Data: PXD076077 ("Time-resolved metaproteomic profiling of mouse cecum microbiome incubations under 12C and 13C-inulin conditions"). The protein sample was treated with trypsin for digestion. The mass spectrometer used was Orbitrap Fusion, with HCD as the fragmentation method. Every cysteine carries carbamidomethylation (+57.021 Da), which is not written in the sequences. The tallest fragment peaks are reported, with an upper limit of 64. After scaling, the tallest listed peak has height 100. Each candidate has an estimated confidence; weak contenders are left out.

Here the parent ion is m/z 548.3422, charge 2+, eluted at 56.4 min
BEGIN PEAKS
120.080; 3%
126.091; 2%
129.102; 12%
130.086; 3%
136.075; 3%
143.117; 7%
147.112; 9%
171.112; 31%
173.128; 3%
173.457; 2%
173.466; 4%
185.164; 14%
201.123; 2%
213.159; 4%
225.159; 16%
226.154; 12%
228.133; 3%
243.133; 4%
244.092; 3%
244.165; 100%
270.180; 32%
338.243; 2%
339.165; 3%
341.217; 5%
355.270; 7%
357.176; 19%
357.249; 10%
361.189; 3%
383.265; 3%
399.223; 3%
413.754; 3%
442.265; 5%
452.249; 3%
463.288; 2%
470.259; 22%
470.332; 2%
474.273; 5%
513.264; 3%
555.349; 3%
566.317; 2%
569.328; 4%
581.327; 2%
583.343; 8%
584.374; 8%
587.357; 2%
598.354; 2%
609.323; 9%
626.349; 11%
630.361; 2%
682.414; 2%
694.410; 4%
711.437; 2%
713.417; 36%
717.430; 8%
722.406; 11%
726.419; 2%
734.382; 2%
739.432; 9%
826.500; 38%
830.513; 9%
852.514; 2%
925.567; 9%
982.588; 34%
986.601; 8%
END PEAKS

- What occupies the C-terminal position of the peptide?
  Lysine (K).

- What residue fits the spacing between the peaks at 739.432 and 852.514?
  With a residue mass of 113.084, leucine or isoleucine (L/I) matches the gap of 113.082.

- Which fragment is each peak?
  147.112 y1 +K, 244.165 y2 +P, 357.249 y3 +I, 470.332 y4 +L, 584.374 y5 +N, 713.417 y6 +E, 826.500 y7 +I, 413.754 y7^2, 925.567 y8 +V, 463.288 y8^2, 982.588 y9 +G, 171.112 b2 +IG, 270.180 b3 +V, 383.265 b4 +I, 626.349 b6 +EN, 739.432 b7 +L, 852.514 b8 +I, 129.102 y1-H2O, 130.086 y1-NH3, 226.154 y2-H2O, 609.323 b6-NH3, 722.406 b7-NH3, 143.117 a2, 355.270 a4, 598.354 a6, 711.437 a7, 185.164 int(VI-CO), 213.159 int(VI), 228.133 int(NL), 243.133 int(IE), 244.092 int(EN), 339.165 int(IEN-H2O), 341.217 int(NLI), 357.176 int(IEN), 399.223 int(GVIE), 470.259 int(IENL)

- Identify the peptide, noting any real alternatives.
  IGVIENLIPK (very strong, 99%)

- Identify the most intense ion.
  The annotation at m/z 244.165 is y2, which stands for the last 2 residues (PK), charge 1+.

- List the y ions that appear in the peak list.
  y1, y2, y3, y4, y5, y6, y7, y8 and y9.